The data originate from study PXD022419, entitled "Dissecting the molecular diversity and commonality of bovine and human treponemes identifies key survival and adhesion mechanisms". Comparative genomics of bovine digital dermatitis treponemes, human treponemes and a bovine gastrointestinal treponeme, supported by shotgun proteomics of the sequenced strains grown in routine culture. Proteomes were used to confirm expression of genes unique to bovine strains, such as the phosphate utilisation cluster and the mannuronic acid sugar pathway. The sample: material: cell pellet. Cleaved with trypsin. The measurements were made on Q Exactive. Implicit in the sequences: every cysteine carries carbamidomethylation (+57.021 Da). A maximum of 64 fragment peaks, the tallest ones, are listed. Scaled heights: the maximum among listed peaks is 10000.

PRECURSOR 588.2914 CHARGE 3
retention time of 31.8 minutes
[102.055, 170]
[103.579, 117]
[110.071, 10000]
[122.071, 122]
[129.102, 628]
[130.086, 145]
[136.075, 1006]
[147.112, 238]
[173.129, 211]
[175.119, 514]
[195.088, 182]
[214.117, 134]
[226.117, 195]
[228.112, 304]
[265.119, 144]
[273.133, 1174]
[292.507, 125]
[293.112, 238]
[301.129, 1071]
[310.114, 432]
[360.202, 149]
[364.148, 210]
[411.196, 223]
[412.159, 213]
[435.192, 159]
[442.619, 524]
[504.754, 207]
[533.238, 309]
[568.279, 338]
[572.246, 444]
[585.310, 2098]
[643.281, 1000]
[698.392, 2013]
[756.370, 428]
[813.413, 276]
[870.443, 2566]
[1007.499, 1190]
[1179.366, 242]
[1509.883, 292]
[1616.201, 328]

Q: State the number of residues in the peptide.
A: Residues: 16.

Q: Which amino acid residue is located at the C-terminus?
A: Arginine [R].

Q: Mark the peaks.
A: 175.119 = y1 +R, 360.202 = y3 +GQ, 585.310 = y5 +PQ, 698.392 = y6 +I, 813.413 = y7 +D, 870.443 = y8 +G, 1007.499 = y9 +H, 301.129 = b2 +HY, 572.246 = b5 +EAA, 643.281 = b6 +A, 756.370 = b7 +L, 533.238 = b10^2 +HGD, 568.279 = y5-NH3, 412.159 = b3-H2O, 273.133 = a2, 195.088 = internal-HG, 214.117 = internal-AAA, 226.117 = internal-PQ, 265.119 = internal-YE-CO, 293.112 = internal-YE, 310.114 = internal-HGD, 364.148 = internal-YEA, 411.196 = internal-PQGQ, 102.055 = immonium E, 110.071 = immonium H, 136.075 = immonium Y

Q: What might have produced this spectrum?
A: HYEAAALHGDIPQGQR (confidence 99%)

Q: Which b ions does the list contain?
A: b2, b5, b6, b7 and b10.